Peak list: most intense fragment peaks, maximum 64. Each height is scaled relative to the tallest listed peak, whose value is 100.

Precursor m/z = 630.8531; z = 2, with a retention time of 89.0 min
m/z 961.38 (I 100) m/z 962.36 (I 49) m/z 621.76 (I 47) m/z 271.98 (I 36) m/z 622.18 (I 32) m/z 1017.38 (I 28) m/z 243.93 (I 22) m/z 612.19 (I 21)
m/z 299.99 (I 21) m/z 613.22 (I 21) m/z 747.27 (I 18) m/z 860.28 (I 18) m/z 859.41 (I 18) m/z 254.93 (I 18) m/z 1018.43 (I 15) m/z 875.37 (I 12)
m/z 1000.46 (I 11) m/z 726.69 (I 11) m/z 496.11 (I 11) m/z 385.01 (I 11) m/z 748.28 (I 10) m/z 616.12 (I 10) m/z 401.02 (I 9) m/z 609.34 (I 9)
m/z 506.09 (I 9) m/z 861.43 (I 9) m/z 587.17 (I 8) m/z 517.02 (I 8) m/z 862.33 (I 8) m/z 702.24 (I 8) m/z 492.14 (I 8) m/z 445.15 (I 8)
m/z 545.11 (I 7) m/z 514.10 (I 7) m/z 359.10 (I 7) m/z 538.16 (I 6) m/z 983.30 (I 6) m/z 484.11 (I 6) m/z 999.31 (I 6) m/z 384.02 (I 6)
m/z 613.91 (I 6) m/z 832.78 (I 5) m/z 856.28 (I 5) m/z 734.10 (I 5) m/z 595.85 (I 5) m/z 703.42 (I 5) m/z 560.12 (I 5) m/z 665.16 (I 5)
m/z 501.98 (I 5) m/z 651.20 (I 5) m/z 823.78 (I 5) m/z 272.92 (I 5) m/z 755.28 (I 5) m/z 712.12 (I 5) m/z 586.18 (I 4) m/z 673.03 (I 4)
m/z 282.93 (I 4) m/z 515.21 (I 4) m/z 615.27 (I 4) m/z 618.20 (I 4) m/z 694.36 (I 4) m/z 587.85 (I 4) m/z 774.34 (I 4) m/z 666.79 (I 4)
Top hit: WITIIQFDPK
Posterior probability: 0.99
Next best: none
Elemental formula: C62H93N13O15
Error: +0.2 ppm
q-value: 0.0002
Observed mass: 1259.692 Da
Stretches of unproven order: W1-I2, I5-Q6, P9-K10
Peaks accounted for: y2 (243.93), a2 (271.98), b2 (299.99), y3 (359.10), b3 (401.02), b4-H2O (496.11), y4 (506.09), b4 (514.10), y5-H2O (616.12), parent-H2O^2 (621.76), y6 (747.27), y6 M+1 (748.28), b6 (755.28), y7 (860.28), y7 M+1 (861.43), y8 (961.38), y8 M+1 (962.36), b8-H2O (999.31), b8 (1017.38), b8 M+1 (1018.43)

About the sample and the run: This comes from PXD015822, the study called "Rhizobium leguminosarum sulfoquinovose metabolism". Sample: Rhizobium cf. leguminosarum. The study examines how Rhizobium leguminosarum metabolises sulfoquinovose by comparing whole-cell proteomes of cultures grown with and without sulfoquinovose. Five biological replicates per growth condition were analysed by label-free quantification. The sample: material: whole cell lysate; treatment: sulfoquinovose. The digest was prepared with trypsin. The peptide ions were fragmented by CID; the mass spectrometer was LTQ Orbitrap Elite. MS2 resolution: low (0.5 m/z tolerance).